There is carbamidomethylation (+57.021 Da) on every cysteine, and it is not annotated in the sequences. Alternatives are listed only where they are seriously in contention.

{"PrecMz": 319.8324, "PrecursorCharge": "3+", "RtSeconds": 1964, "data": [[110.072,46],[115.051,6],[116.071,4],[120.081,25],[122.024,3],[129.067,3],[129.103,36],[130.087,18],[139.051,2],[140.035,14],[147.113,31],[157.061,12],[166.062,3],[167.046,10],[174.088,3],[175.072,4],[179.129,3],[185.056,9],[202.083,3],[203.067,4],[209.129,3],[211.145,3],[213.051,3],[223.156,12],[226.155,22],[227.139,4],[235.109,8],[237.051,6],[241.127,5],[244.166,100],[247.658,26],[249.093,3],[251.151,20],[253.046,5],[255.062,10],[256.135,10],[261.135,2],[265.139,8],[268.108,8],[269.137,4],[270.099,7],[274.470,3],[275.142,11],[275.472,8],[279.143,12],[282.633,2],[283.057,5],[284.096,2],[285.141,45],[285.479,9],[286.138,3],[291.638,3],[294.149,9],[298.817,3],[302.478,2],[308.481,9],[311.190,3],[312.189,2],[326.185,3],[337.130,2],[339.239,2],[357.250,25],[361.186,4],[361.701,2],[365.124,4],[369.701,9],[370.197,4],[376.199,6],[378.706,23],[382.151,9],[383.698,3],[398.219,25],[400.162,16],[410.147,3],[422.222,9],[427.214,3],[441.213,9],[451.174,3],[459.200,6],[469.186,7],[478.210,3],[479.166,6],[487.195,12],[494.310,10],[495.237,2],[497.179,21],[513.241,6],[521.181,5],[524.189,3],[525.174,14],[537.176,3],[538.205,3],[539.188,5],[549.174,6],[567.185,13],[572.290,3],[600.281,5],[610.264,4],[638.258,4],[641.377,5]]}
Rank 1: NSDFHIPK - 99%
Formula: C43H64N12O13 | Calculated mass: 956.4716 Da | Share of listed intensity explained: 49% | Bond coverage: 7 of 7 | Protein match: Low affinity immunoglobulin gamma Fc region receptor III-B (FCGR3B, O75015) | Location: 154-161 | Protein's organism: Homo sapiens | Stretches of unproven order: none
Fragment matches:
- 147.113: y1 +K
- 244.166: y2 +P
- 357.250: y3 +I
- 179.129: y3 2+
- 494.310: y4 +H
- 247.658: y4 2+
- 641.377: y5 +F
- 378.706: y6 2+ +D
- 422.222: y7 2+ +S
- 202.083: b2 +NS
- 129.103: y1-H2O
- 130.087: y1-NH3
- 226.155: y2-H2O
- 227.139: y2-NH3
- 339.239: y3-H2O
- 369.701: y6-H2O 2+
- 370.197: y6-NH3 2+
- 185.056: b2-NH3
- 174.088: a2
- 398.219: int(FHI)
- 400.162: int(DFH)
- 487.195: int(SDFH)
- 110.072: imm. H
- 120.081: imm. F

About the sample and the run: The sample was prepared from Homo sapiens. Fragmented by HCD.